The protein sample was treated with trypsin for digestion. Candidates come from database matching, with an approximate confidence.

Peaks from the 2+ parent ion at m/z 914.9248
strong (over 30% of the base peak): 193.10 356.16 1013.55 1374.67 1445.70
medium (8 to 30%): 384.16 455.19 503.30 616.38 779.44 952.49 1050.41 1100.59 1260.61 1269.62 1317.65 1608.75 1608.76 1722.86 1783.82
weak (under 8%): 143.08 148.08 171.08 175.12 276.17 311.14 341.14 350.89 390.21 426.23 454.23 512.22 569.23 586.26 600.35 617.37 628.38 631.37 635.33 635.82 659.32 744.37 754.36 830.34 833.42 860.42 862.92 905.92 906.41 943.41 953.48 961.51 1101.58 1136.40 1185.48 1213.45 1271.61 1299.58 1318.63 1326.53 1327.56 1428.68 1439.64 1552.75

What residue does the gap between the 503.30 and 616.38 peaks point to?
Gap of 113.08 observed, consistent with residue mass 113.08 for leucine or isoleucine (L/I).

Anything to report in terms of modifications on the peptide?
Yes. To report: carbamidomethylation on the N-terminus and carbamidomethylation on C6.

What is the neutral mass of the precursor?
1827.835 Da, calculated as (m/z − 1.00728) × 2.

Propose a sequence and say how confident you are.
- [+57.0215]-YYAGGC[+57.0215]SPHYILNTR, highly likely

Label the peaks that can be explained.
175.12 [y1+]; 193.10 [a1+]; 276.17 [y2+]; 356.16 [a2+]; 384.16 [b2+]; 390.21 [y3+]; 455.19 [b3+]; 503.30 [y4+]; 512.22 [b4+]; 569.23 [b5+]; 616.38 [y5+]; 659.32 [y11++]; 779.44 [y6+]; 905.92 [parent-H2O++]; 906.41 [parent-NH3++]; 1013.55 [y8+]; 1050.41 [b9+]; 1100.59 [y9+]; 1185.48 [a10+]; 1213.45 [b10+]; 1260.61 [y10+]; 1317.65 [y11+]; 1326.53 [b11+]; 1374.67 [y12+]; 1428.68 [y13-NH3+]; 1439.64 [b12+]; 1445.70 [y13+]; 1608.76 [y14+]